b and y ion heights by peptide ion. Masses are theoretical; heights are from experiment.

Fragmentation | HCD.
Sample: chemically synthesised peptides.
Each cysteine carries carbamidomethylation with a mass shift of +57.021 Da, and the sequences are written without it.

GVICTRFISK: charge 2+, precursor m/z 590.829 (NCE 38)
147.113 220 y1
157.097 170 b2
234.145 290 y2
270.181 60 b3
344.184 20 b6²⁺
347.229 40 y3
456.242 80 y7²⁺
494.297 30 y4
512.784 130 y8²⁺
531.260 80 b5
562.318 20 y9²⁺
687.361 160 b6
751.446 290 y6
834.429 180 b7
911.477 999 y7
947.513 90 b8
1024.561 569 y8
1034.545 60 b9

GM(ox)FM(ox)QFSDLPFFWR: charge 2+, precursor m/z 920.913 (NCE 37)
175.119 300 y1
205.064 330 b2
352.133 250 b3
361.198 280 y2
499.168 20 b4
508.267 190 y3
655.335 100 y4
752.388 999 y5
865.472 869 y6
980.499 190 y7
1067.531 480 y8
1214.599 390 y9
1342.658 200 y10

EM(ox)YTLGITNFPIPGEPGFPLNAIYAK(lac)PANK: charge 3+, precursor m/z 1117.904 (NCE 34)
147.113 39 y1
261.156 214 y2
277.085 78 b2
332.193 57 y3
429.246 999 y4
440.149 39 b3
541.196 39 b4
629.362 202 y5
654.280 29 b5
686.385 35 y12²⁺
700.399 118 y6
711.302 37 b6
824.386 43 b7
836.956 83 y15²⁺
863.462 259 y7
925.434 36 b8
976.546 118 y8
978.515 50 y18²⁺
1047.583 89 y9
1161.626 120 y10
1186.545 50 b10
1274.710 27 y11
1349.716 72 y25²⁺
1371.763 292 y12
1672.906 111 y15

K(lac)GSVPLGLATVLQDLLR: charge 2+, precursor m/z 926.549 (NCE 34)
175.119 219 y1
258.145 466 b2
288.203 33 y2
345.177 574 b3
401.287 127 y3
444.245 51 b4
516.314 49 y4
571.351 19 y10²⁺
644.373 51 y5
757.457 127 y6
856.525 58 y7
957.573 137 y8
1028.610 255 y9
1141.694 87 y10
1198.715 286 y11
1311.799 77 y12
1408.852 999 y13

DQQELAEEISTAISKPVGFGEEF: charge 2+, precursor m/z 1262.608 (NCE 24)
166.086 30 y1
244.093 70 b2
295.129 70 y2
372.151 130 b3
424.171 40 y3
481.193 100 y4
501.194 410 b4
614.278 430 b5
628.261 120 y5
685.283 779 y6
814.358 340 b7
881.404 999 y8
943.400 719 b8
1009.499 410 y9
1022.515 50 b19²⁺
1056.484 649 b9
1096.531 879 y10
1115.547 60 b21²⁺
1141.065 90 y21²⁺
1143.516 200 b10
1180.069 80 b22²⁺
1209.615 569 y11
1280.652 340 y12
1315.601 120 b12
1381.700 180 y13
1428.685 140 b13
1468.732 420 y14
1581.816 50 y15

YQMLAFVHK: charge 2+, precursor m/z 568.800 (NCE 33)
147.113 548 y1
284.172 688 y2
292.129 999 b2
383.240 161 y3
423.170 171 b3
530.309 235 y4
601.346 390 y5
714.430 368 y6
845.470 973 y7

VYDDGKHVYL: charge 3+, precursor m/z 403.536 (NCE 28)
132.102 999 y1
263.139 250 b2
295.165 729 y2
358.708 220 y6²⁺
408.188 280 b7²⁺
416.222 220 y7²⁺
473.735 440 y8²⁺
531.293 120 y4
555.267 450 y9²⁺
716.409 190 y6
815.368 829 b7
831.436 260 y7
946.463 529 y8

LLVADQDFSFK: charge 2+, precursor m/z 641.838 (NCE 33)
147.113 195 y1
227.175 994 b2
294.181 127 y2
326.244 131 b3
381.213 247 y3
479.219 16 y8²⁺
528.282 271 y4
528.753 15 y9²⁺
643.309 138 y5
771.367 225 y6
886.394 482 y7
957.431 999 y8
1056.500 853 y9
1169.584 89 y10

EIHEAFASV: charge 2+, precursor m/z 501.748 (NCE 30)
118.086 609 y1
205.118 999 y2
276.155 70 y3
364.174 30 b6²⁺
380.193 170 b3
443.209 30 b8²⁺
509.235 260 b4
580.273 470 b5
727.341 519 b6
798.378 509 b7
885.410 150 b8

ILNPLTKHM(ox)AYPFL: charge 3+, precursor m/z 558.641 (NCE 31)
132.102 999 y1
227.175 839 b2
279.170 200 y2
341.218 360 b3
376.223 519 y3
438.271 60 b4
539.286 80 y4
568.318 190 b10²⁺
610.324 30 y5
649.850 579 b11²⁺
667.352 170 y11²⁺
698.376 130 b12²⁺
724.374 180 y12²⁺
771.911 180 b13²⁺
780.916 70 y13²⁺

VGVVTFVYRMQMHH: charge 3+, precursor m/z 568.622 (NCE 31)
156.077 999 y1
157.097 150 b2
256.166 230 b3
293.136 60 y2
355.234 30 b4
424.176 30 y3
501.723 20 y7²⁺
551.258 100 y8²⁺
552.235 90 y4
603.350 10 b6
624.792 150 y9²⁺
675.316 480 y10²⁺
706.365 70 b12²⁺
724.850 430 y11²⁺
774.894 90 b13²⁺
802.895 420 y13²⁺
839.376 20 y6
1002.440 30 y7
1101.508 20 y8
1248.577 10 y9

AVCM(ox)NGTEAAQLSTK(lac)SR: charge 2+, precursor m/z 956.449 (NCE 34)
171.113 160 b2
175.119 644 y1
262.151 227 y2
462.267 223 y3
563.315 311 y4
650.347 806 y5
891.489 803 y7
1320.675 999 y12

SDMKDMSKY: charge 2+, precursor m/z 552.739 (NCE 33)
182.081 999 y1
203.066 380 b2
310.176 280 y2
334.107 110 b3
386.189 110 y6²⁺
397.208 160 y3
451.709 500 y7²⁺
462.202 350 b4
509.223 140 y8²⁺
528.249 170 y4
577.229 380 b5
643.276 509 y5
708.269 340 b6
771.371 470 y6
795.301 350 b7
923.396 130 b8

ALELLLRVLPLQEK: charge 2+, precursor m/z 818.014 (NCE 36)
147.113 300 y1
185.128 420 b2
276.155 250 y2
314.171 390 b3
404.214 160 y3
405.266 160 b7²⁺
427.255 170 b4
454.800 70 b8²⁺
517.298 90 y4
540.339 100 b5
604.890 10 y10²⁺
614.351 629 y5
653.423 10 b6
661.432 50 y11²⁺
725.953 60 y12²⁺
727.435 80 y6
809.524 390 b7
826.503 40 y7
908.593 430 b8
982.604 90 y8
1021.677 999 b9
1095.688 190 y9
1118.730 40 b10
1208.772 160 y10
1231.814 410 b11
1321.857 110 y11
1359.872 240 b12
1450.899 90 y12
1488.915 90 b13